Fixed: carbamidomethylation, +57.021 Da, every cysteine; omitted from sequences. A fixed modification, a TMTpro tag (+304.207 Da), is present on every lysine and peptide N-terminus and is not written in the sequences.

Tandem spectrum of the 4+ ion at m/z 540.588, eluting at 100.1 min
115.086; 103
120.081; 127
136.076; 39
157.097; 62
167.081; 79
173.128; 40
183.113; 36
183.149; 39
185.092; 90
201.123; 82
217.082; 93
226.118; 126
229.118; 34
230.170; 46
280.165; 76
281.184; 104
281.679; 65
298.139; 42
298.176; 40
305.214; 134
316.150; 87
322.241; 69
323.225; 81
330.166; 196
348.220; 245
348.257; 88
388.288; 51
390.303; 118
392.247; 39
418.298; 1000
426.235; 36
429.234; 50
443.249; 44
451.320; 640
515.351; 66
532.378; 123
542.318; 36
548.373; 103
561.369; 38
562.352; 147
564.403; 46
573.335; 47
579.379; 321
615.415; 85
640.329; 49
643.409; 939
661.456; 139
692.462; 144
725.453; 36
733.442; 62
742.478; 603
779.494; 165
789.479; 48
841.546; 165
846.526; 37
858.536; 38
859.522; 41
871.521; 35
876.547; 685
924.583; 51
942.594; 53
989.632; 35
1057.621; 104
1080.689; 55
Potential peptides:
- IPQVVTDLLPSLQK [99%]
Modifications: only the fixed ones; Monoisotopic mass: 2158.3222 Da; Intensity explained: 80%; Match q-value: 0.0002; From protein: RCG37902 (Lrrc8b, A6K5Q4)
Fragment ions:
115.086; 103 <n/a>
120.081; 127 <n/a>
136.076; 39 <n/a>
157.097; 62 <internal-PS-28>
167.081; 79 <internal-PS-18>
173.128; 40 <internal-VT-28>
183.113; 36 <internal-VT-18>
183.149; 39 <n/a>
185.092; 90 <internal-PS>
201.123; 82 <internal-VT>
217.082; 93 <internal-TD>
226.118; 126 <internal-PQ>
229.118; 34 <internal-DL>
230.170; 46 <n/a>
280.165; 76 <internal-LPS-18>
281.184; 104 <n/a>
281.679; 65 <y2-17^2>
298.139; 42 <internal-VTD-18>
298.176; 40 <internal-LPS>
305.214; 134 <cleaved tag>
316.150; 87 <internal-VTD>
322.241; 69 <n/a>
323.225; 81 <n/a>
330.166; 196 <internal-TDL>
348.220; 245 <n/a>
348.257; 88 <n/a>
388.288; 51 <n/a>
390.303; 118 <a1>
392.247; 39 <n/a>
418.298; 1000 <b1>
426.235; 36 <internal-PSLQ>
429.234; 50 <internal-VTDL>
443.249; 44 <internal-TDLL>
451.320; 640 <y1>
515.351; 66 <b2>
532.378; 123 <n/a>
542.318; 36 <n/a>
548.373; 103 <n/a>
561.369; 38 <y2-18>
562.352; 147 <y2-17>
564.403; 46 <n/a>
573.335; 47 <n/a>
579.379; 321 <y2>
615.415; 85 <a3>
640.329; 49 <internal-PQVVTD>
643.409; 939 <b3>
661.456; 139 <n/a>
692.462; 144 <y3>
725.453; 36 <b4-17>
733.442; 62 <n/a>
742.478; 603 <b4>
779.494; 165 <y4>
789.479; 48 <n/a>
841.546; 165 <b5>
846.526; 37 <n/a>
858.536; 38 <y5-18>
859.522; 41 <y5-17>
871.521; 35 <y13^2>
876.547; 685 <y5>
924.583; 51 <b6-18>
942.594; 53 <b6>
989.632; 35 <y6>
1057.621; 104 <b7>
1080.689; 55 <n/a>

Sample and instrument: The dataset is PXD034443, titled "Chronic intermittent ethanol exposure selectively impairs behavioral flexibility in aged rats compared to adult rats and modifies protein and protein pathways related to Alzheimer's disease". The sample derives from Rattus norvegicus. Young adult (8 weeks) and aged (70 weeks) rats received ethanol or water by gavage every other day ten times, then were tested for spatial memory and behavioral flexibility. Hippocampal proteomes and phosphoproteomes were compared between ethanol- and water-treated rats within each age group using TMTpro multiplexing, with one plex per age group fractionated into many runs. Conditions of this sample: material: hippocampus; time: young adult (8 weeks old at start); tmt mix: ethanol gavage and water gavage rats; fraction: 22. Proteins were digested with trypsin. MS used: Q Exactive HF.